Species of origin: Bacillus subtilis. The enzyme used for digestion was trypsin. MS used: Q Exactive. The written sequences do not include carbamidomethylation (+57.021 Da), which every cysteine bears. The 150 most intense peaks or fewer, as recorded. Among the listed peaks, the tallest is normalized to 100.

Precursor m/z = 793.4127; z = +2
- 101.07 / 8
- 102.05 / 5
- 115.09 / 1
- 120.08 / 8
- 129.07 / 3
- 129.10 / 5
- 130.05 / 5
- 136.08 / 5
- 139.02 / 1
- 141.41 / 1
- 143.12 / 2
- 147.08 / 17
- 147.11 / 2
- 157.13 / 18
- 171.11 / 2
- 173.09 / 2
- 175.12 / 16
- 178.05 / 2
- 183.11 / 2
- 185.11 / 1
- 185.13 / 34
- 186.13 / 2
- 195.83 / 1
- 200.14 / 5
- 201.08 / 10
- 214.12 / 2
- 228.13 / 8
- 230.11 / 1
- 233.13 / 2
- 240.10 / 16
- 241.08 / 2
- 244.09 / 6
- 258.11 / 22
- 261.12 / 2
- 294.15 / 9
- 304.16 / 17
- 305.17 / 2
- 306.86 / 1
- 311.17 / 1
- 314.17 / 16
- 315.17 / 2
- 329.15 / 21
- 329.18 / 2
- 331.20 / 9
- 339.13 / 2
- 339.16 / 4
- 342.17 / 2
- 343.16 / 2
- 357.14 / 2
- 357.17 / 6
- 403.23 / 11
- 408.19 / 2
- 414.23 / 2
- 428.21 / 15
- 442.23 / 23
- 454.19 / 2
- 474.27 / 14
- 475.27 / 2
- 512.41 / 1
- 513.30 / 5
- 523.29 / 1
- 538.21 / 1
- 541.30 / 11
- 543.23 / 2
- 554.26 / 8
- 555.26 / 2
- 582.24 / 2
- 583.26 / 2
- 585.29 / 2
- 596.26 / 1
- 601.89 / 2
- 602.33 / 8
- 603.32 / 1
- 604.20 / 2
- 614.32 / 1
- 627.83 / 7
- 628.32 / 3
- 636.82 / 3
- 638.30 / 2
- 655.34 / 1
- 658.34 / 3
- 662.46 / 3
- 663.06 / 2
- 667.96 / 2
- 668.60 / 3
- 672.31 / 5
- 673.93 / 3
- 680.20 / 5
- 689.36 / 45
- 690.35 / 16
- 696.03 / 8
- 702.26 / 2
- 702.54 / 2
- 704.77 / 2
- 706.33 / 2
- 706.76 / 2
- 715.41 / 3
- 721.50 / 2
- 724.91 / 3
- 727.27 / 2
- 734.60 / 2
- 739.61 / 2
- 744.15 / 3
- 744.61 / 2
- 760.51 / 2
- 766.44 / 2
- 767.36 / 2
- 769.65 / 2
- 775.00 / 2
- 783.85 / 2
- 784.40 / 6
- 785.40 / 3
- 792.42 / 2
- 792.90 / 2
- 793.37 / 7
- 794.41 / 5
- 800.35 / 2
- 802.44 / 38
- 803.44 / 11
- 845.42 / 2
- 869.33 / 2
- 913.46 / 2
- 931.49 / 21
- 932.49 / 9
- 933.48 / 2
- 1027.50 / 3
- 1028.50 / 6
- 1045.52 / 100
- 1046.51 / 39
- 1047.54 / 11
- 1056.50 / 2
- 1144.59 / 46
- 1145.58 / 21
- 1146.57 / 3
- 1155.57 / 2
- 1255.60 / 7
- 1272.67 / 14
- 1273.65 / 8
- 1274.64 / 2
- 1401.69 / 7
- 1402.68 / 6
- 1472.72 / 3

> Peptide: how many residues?
Number of residues: 14.

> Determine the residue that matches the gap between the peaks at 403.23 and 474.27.
Taking the difference yields 71.04, in agreement with alanine (A), residue mass 71.04.

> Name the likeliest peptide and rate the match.
- IAEQVNQ[Deamidated]LSQAVER	0.99

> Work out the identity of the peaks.
101.07 → imm Q
102.05 → imm E
143.12 → int(AV-CO)
157.13 → a2
171.11 → int(AV)
173.09 → int(AE-CO)
175.12 → y1
185.13 → b2
186.13 → b2 isotope
201.08 → int(AE)
214.12 → int(VN)
228.13 → int(QV)
230.11 → int(EQ-CO)
240.10 → int(EQ-H2O)
244.09 → int(NQ[Deamidated])
258.11 → int(EQ)
304.16 → y2
305.17 → y2 isotope
311.17 → int(LSQ-H2O)
314.17 → b3
315.17 → b3 isotope
329.15 → int(AEQ)
329.18 → int(LSQ)
339.16 → int(EQV-H2O)
342.17 → int(QVN)
343.16 → int(VNQ[Deamidated])
357.17 → int(EQV)
403.23 → y3
414.23 → a4
428.21 → int(AEQV)
442.23 → b4
474.27 → y4
475.27 → y4 isotope
513.30 → a5
523.29 → b5-H2O
541.30 → b5
585.29 → y5-NH3
602.33 → y5
627.83 → y11-H2O++
628.32 → y11-NH3++
636.82 → y11++
655.34 → b6
689.36 → y6
767.36 → b7-NH3
784.40 → b7
785.40 → b7 isotope
802.44 → y7
803.44 → y7 isotope
913.46 → y8-H2O
931.49 → y8
932.49 → y8 isotope
1027.50 → y9-H2O
1028.50 → y9-NH3
1045.52 → y9
1144.59 → y10
1255.60 → y11-NH3
1272.67 → y11
1401.69 → y12
1402.68 → y12 isotope
1472.72 → y13

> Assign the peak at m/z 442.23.
At m/z 442.23: b4, corresponding to the first 4 residues (IAEQ), charge 1+.

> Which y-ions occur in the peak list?
y1, y2, y3, y4, y5, y6, y7, y8, y9, y10, y11, y12 and y13.

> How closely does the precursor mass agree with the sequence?
Error in ppm: +0.1 (calculated m/z 793.4127).